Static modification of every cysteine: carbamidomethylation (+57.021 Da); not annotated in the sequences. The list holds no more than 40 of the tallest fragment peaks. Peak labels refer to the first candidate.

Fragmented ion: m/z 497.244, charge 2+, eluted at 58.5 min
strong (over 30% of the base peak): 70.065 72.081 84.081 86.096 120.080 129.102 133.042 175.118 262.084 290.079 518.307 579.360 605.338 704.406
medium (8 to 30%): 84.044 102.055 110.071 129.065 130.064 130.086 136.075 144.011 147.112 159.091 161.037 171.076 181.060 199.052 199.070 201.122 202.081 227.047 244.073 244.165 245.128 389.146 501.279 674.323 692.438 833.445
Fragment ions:
175.118 y1
518.307 y4
605.338 y5
704.406 y6
833.445 y7
290.079 b2
389.146 b3
501.279 y4-NH3
133.042 a1
262.084 a2
245.128 internal-PF
70.065 immonium P
72.081 immonium V
84.044 immonium E-H2O
102.055 immonium E
120.080 immonium F
Best match: CEVSPFVR
Reliability: 99%
Chemical formula: C43H68N12O13S
Calculated mass: 992.4750 Da
Neutral mass: 992.473 Da
Stretches of unproven order: P5-V7

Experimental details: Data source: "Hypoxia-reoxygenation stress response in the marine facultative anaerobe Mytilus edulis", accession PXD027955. The sample comes from Mytilus edulis. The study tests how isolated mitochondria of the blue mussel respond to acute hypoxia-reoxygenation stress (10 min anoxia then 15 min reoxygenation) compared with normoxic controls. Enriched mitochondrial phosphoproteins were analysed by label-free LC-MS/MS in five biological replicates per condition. Conditions of this sample: material: digestive gland mitochondria; extract: phosphoprotein enrichment; treatment: hypoxia-reoxygenation (10 min anoxia, 15 min reoxygenation). Enzyme: trypsin. The mass spectrometer used for acquisition was Q Exactive.